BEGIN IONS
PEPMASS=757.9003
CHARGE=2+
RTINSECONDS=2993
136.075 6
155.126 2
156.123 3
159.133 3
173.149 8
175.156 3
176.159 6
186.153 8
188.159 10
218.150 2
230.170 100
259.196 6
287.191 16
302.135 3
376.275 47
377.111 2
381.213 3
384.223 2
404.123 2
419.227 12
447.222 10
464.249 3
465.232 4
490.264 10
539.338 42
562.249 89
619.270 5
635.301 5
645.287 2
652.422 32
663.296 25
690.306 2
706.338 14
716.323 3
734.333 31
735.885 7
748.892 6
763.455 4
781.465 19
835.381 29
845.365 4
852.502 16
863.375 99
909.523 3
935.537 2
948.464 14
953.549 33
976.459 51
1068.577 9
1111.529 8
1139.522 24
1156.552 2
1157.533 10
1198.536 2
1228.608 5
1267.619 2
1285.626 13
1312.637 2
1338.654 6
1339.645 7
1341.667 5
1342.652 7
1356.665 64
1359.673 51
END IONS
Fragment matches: 376.275 (y1), 539.338 (y2), 652.422 (y3), 781.465 (y4), 852.502 (y5), 953.549 (y6), 1068.577 (y7), 1228.608 (y8), 287.191 (b1), 447.222 (b2), 562.249 (b3), 663.296 (b4), 734.333 (b5), 863.375 (b6), 976.459 (b7), 1139.522 (b8), 763.455 (y4-H2O), 935.537 (y6-H2O), 645.287 (b4-H2O), 716.323 (b5-H2O), 845.365 (b6-H2O), 259.196 (a1), 419.227 (a2), 635.301 (a4), 706.338 (a5), 835.381 (a6), 948.464 (a7), 1111.529 (a8), 748.892 (precursor-H2O(2+)), 302.135 (int. TAE), 377.111 (int. C(+57.02)DT), 136.075 (immonium Y), 230.170 (intact tag)
Top candidate: (+229.16)-GC(+57.02)DTAELYK(+229.16)
Posterior probability: 99%
Modified residues: a TMT 6/10/11-plex tag on the N-terminus, carbamidomethylation on C2 and a TMT 6/10/11-plex tag on K9 | Calculated monoisotopic mass: 1513.7852 Da | Precursor mass error: +0.5 ppm | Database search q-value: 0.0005 | Termini: one end was not made by the enzyme

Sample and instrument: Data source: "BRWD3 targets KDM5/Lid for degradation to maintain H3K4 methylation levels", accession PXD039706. Sampled organism(s): Drosophila melanogaster. Peptides were produced with trypsin as the protease. The mass spectrometer used was Orbitrap Fusion, with HCD as the fragmentation method.